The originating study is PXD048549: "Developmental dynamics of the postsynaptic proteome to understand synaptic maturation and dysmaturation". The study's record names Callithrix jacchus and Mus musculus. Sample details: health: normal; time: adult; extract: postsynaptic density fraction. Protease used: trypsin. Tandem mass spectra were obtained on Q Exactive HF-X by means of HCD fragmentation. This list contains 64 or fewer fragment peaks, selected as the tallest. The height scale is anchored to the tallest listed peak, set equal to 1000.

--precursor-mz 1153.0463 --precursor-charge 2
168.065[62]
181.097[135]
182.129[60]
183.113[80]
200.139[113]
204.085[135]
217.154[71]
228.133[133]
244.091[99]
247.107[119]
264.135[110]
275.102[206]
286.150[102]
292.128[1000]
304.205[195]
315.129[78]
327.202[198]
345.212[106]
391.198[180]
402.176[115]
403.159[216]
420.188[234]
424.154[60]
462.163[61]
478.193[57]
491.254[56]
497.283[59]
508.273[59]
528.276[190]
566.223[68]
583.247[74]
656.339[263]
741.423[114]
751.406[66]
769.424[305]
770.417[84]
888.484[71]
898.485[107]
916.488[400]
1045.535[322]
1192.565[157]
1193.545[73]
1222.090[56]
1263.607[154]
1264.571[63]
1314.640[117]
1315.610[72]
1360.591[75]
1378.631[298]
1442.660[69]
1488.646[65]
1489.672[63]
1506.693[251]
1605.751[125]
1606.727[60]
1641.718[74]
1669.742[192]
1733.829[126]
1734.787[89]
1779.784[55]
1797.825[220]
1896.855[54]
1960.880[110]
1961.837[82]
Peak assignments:
217.154 → y2
345.212 → y3
508.273 → y4
286.150 → b2
528.276 → b4
656.339 → b5
769.424 → b6
916.488 → b7
1045.535 → b8
1192.565 → b9
1263.607 → b10
1378.631 → b11
1506.693 → b12
1669.742 → b13
1797.825 → b14
1960.880 → b15
327.202 → y3-H2O
491.254 → y4-NH3
751.406 → b6-H2O
898.485 → b7-H2O
1314.640 → b11-CH4SO
1489.672 → b12-NH3
1605.751 → b13-CH4SO
1779.784 → b14-H2O
741.423 → a6
200.139 → QV-CO internal
228.133 → QV internal
244.091 → DQ internal
264.135 → QY-CO internal
292.128 → QY internal
315.129 → ADQ internal
391.198 → YQV internal
420.188 → QYQ internal
424.154 → FEM(ox) internal
462.163 → M(ox)ADQ internal
478.193 → ADQY internal
583.247 → QYQY internal
Ranked matches:
- ERLEQLFEM(ox)ADQYQYQVV, 0.99
Calculated monoisotopic mass: 2304.0732 Da
Matched intensity: 71%
Species: Callithrix jacchus
Termini: one end was not made by the enzyme